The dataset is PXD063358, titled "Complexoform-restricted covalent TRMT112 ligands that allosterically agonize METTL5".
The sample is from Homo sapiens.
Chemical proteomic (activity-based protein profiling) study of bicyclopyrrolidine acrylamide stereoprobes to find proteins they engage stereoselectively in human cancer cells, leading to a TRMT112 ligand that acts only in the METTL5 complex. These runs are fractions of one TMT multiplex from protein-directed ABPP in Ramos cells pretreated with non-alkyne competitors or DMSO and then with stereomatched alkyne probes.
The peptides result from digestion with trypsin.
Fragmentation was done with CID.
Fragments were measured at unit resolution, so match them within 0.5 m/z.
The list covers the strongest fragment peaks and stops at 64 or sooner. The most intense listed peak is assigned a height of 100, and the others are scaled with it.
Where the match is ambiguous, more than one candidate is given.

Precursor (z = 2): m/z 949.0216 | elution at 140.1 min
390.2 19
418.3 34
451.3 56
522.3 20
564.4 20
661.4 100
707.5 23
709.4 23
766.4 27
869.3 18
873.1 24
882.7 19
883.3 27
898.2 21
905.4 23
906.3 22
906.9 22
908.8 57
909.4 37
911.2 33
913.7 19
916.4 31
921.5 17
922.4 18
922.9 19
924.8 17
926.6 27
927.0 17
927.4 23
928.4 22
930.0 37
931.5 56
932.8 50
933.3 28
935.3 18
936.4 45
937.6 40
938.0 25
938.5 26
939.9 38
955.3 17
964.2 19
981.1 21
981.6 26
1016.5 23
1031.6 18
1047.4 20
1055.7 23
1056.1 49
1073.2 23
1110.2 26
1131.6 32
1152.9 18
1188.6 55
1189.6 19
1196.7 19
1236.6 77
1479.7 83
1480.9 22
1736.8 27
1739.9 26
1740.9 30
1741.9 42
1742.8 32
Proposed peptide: [TMTpro]-IGSFGPQ[Deamidated]EDLLFLR
Estimated confidence: 0.55
Precursor neutral mass: 1896.029 Da
Labelled peaks:
y5	661.4
y13	1479.7
b9	1236.6
y10	1188.6
p-H2O++	939.9
b1	418.3
y9	1131.6
b5	766.4
y7	905.4
b4	709.4
y8-H2O	1016.5
y13 iso1	1480.9
y10 iso1	1189.6
a1	390.2